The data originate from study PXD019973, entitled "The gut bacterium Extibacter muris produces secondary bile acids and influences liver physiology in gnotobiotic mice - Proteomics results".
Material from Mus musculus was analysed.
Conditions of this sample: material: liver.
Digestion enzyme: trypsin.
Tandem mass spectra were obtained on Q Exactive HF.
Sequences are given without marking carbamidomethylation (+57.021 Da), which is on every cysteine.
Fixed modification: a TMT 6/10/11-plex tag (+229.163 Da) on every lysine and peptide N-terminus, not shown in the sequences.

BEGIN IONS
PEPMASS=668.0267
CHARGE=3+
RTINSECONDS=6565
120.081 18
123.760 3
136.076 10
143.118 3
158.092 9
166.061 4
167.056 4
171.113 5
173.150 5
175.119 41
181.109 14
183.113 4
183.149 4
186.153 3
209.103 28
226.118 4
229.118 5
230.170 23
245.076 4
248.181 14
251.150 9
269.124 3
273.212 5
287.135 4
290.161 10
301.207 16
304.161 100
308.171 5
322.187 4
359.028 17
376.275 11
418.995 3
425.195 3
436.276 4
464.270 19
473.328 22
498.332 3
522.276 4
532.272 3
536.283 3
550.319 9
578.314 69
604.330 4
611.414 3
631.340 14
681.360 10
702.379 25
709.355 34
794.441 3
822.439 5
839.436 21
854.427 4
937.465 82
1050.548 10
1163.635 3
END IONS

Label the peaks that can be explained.
175.119 -> y1 +R | 304.161 -> y2 +E | 532.272 -> y4 +ID | 631.340 -> y5 +V | 702.379 -> y6 +A | 839.436 -> y7 +H | 301.207 -> b1 +A | 464.270 -> b2 +Y | 578.314 -> b3 +N | 709.355 -> b4 +M | 822.439 -> b5 +L | 937.465 -> b6 +D | 1050.548 -> b7 +I | 1163.635 -> b8 +I | 158.092 -> y1-NH3 | 287.135 -> y2-NH3 | 273.212 -> a1 | 436.276 -> a2 | 550.319 -> a3 | 681.360 -> a4 | 794.441 -> a5 | 143.118 -> internal AV-CO | 171.113 -> internal AV | 181.109 -> internal HA-CO | 209.103 -> internal HA | 229.118 -> internal LD | 245.076 -> internal DE | 251.150 -> internal IH | 308.171 -> internal HAV | 322.187 -> internal IHA | 136.076 -> immonium Y | 230.170 -> intact tag

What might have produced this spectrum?
- AYNMLDIIHAVIDER	almost certain

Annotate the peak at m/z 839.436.
m/z 839.436 corresponds to y7, i.e. the last 7 residues (HAVIDER), charge 1+.

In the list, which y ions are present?
y1, y2, y4, y5, y6 and y7.

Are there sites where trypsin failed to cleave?
None present.

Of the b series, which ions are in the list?
b1, b2, b3, b4, b5, b6, b7 and b8.